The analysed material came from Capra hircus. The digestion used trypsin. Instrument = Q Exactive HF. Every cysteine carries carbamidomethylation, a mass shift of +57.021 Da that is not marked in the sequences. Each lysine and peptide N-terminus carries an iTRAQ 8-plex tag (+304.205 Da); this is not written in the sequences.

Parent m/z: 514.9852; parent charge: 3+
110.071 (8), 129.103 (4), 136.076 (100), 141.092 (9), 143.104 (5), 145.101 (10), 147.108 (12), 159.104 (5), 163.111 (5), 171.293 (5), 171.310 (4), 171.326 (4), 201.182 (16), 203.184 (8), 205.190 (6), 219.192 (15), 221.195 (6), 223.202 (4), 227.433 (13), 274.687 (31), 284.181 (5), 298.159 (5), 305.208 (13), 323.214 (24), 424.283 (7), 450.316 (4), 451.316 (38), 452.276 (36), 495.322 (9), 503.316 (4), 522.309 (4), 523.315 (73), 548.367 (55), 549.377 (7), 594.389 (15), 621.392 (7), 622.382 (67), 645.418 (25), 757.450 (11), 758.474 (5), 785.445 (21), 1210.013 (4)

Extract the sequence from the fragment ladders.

The precursor, m/z 514.9852 with charge state 3+, has neutral mass 1541.934 Da.

y ions in order from the C-terminus, measured from water plus a proton (19.018):
y1 451.316: +432.298 = K(+304.21)
y2 548.367: +97.051 = P
y3 645.418: +97.051 = P
The whole peptide (MH+) lies 897.52 above the last y ion, matching an unassigned stretch

The b series is read from the N-terminus and starts from a proton (1.007):
b1 452.276: +451.269 = F with the terminal +304.21
b2 523.315: +71.039 = A
b3 622.382: +99.067 = V
b4 785.445: +163.063 = Y

Between the cleavages of b 785.445 and y 645.418, by the precursor mass: 113.09 = L/I

The match is the peptide FAVYLPPK. Its calculated mass is 1541.943 Da. The mass differences alone cannot distinguish L from I.

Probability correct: 99%
Peak identities: 451.316: y(1), 548.367: y(2), 274.687: y(2)²⁺, 645.418: y(3), 323.214: y(3)²⁺, 452.276: b(1), 523.315: b(2), 622.382: b(3), 785.445: b(4), 424.283: a(1), 495.322: a(2), 594.389: a(3), 757.450: a(4), 136.076: imm(Y), 305.208: tag ion